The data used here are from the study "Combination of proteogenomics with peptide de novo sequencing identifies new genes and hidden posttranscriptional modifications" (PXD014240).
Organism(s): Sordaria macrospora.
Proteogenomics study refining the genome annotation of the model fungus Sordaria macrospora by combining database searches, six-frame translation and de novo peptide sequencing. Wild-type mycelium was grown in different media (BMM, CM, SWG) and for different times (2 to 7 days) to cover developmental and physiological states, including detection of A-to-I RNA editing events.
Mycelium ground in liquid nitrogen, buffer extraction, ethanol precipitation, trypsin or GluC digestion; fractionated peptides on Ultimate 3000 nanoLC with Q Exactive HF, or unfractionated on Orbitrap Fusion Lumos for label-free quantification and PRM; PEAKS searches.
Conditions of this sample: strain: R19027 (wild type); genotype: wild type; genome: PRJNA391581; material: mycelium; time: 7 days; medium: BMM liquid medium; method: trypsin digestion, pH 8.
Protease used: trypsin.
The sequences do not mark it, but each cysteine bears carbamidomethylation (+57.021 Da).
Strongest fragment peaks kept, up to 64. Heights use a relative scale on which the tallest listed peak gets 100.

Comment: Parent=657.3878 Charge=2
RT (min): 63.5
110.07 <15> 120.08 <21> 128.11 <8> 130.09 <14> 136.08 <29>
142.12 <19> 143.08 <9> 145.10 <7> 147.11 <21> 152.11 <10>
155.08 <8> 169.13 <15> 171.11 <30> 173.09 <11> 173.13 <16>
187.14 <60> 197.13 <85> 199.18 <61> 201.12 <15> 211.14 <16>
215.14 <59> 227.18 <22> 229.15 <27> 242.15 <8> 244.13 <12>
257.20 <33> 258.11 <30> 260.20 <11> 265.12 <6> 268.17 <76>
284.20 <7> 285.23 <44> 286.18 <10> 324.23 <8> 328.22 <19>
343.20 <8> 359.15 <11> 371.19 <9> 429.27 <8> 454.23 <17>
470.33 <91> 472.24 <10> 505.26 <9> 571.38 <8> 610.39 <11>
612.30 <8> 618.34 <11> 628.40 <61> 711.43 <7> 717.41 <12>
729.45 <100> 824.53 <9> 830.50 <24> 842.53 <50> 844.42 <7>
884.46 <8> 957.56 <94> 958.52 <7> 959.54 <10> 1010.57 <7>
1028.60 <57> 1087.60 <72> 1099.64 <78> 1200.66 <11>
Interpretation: LTAADLTGTPLLK, probability 0.99
Mods: none | Chemical formula: C59H104N14O19 | Monoisotopic mass: 1312.7602 Da | Intensity explained: 70% | Bond coverage: 11 of 12 | Taxon: Sordaria macrospora | Neutral mass: 1312.761 Da
Identified fragments:
- y1-NH3, 130.09
- internal AA, 143.08
- internal TA-CO, 145.10
- y1, 147.11
- internal TA-H2O, 155.08
- internal TA, 173.09
- a2, 187.14
- b2-H2O, 197.13
- internal LL-CO, 199.18
- internal PL, 211.14
- b2, 215.14
- internal LL, 227.18
- internal TAA, 244.13
- internal AAD, 258.11
- y2, 260.20
- b3-H2O, 268.17
- b3, 286.18
- internal PLL, 324.23
- internal TAAD, 359.15
- internal AADL, 371.19
- b5-H2O, 454.23
- y4, 470.33
- b5, 472.24
- y5, 571.38
- y6-H2O, 610.39
- y6, 628.40
- y7-H2O, 711.43
- y7, 729.45
- y8-H2O, 824.53
- y8, 842.53
- y9, 957.56
- y10-H2O, 1010.57
- y10, 1028.60
- y11, 1099.64
- y12, 1200.66